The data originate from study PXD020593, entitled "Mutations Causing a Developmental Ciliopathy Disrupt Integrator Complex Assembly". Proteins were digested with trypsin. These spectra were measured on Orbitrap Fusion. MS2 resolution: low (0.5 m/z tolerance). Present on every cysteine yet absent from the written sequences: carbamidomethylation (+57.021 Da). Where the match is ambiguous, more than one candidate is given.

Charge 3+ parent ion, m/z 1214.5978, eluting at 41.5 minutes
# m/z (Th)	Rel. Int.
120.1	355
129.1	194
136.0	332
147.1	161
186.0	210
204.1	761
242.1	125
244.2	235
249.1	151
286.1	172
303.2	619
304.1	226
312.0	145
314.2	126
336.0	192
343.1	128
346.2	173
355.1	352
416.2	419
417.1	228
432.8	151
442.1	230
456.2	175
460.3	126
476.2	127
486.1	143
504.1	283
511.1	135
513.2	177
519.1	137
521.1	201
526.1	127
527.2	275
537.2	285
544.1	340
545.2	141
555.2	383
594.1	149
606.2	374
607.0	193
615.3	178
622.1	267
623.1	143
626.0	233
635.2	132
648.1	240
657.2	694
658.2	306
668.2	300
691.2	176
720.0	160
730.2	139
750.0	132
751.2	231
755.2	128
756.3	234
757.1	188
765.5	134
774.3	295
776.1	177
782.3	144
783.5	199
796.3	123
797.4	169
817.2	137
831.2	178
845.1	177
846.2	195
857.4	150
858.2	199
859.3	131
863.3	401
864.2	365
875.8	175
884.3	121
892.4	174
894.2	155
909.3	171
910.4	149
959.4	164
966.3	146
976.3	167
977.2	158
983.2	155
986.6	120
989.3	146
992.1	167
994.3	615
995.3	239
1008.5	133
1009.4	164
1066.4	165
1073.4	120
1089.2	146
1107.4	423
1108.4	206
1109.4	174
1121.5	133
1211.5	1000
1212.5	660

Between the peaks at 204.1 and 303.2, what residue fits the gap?
A residue mass of 99.1, that of valine (V), matches the observed gap of 99.1.

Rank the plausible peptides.
DGYGQTQLMIEDQSLSDTFLSTPEQTVIQIVGK
Assignment confidence: high, 99%
Other possibilities: none

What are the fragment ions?
147.1 is y_1 | 204.1 is y_2 | 303.2 is y_3 | 416.2 is y_4 | 544.1 is y_5 | 657.2 is y_6 | 756.3 is y_7 | 857.4 is y_8 | 1211.5 is y_11 | 606.2 is y_11++ | 336.0 is b_3 | 521.1 is b_5 | 622.1 is b_6 | 863.3 is b_8 | 994.3 is b_9 | 1107.4 is b_10 | 992.1 is b_18++ | 186.0 is y_2-H2O | 527.2 is y_5-NH3 | 504.1 is b_5-NH3 | 976.3 is b_9-H2O | 120.1 is immonium F | 136.0 is immonium Y | 545.2 is y_5 M+1 | 623.1 is b_6 M+1 | 658.2 is y_6 M+1 | 995.3 is b_9 M+1 | 1108.4 is b_10 M+1 | 1212.5 is y_11 M+1

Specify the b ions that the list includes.
b3, b5, b6, b8, b9, b10 and b18.

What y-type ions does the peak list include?
y1, y2, y3, y4, y5, y6, y7, y8 and y11.

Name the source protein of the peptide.
Aspartyl-tRNA synthetase, mitochondrial, isoform D (AspRS-m, M9PDL2, Drosophila melanogaster), residues 326 to 358.